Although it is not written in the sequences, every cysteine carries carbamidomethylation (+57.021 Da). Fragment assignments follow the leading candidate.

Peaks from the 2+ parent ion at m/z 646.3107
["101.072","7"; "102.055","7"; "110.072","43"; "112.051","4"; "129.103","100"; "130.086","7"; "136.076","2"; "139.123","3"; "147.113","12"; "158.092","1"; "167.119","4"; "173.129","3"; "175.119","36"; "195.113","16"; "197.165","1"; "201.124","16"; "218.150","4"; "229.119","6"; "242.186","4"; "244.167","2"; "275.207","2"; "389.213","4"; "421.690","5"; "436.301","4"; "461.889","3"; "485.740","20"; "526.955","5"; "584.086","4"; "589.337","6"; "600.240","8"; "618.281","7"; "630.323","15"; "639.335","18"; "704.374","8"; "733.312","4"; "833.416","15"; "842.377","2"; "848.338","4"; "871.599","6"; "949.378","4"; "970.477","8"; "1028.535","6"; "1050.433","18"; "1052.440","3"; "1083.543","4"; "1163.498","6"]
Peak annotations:
  175.119 y1 +R
  389.213 y3 +VD
  618.281 y6 +GGD
  733.312 y7 +D
  848.338 y8 +D
  949.378 y9 +T
  1050.433 y10 +T
  242.186 b2 +KL
  158.092 y1-17
Match: KLTTDDGGDVDR
Match probability: 0.99
Also possible: -
Modified residues: none; Calculated mass: 1290.6052 Da; Matched intensity: 18%; Bonds covered: 7 of 11; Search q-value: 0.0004; Protein match: Helicase ATP-binding domain-containing protein (LMXM_03_0690, E9AJV2); Protein's organism: Leishmania mexicana; Neutral mass: 1290.607 Da; Order not shown by the fragments: K1-L2, G7-D9, V10-D11

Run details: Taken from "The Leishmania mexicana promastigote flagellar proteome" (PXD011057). The sample derives from Leishmania mexicana MHOM/GT/2001/U1103. The study defines the protein composition of the Leishmania mexicana promastigote flagellum. Promastigotes were deflagellated by calcium shock and mechanical shearing; isolated flagella and deflagellated cell bodies were each split into detergent-soluble and detergent-insoluble fractions, and the four fractions were compared by label-free spectral index quantitation (SINQ) to find proteins enriched in each. Recorded for this sample: run type: fraction series; time: promastigote stage; material: deflagellated cell bodies; extract: detergent-soluble (1% octylglucoside supernatant); fraction: gel slice 3. The sample was digested using trypsin. Run on Q Exactive.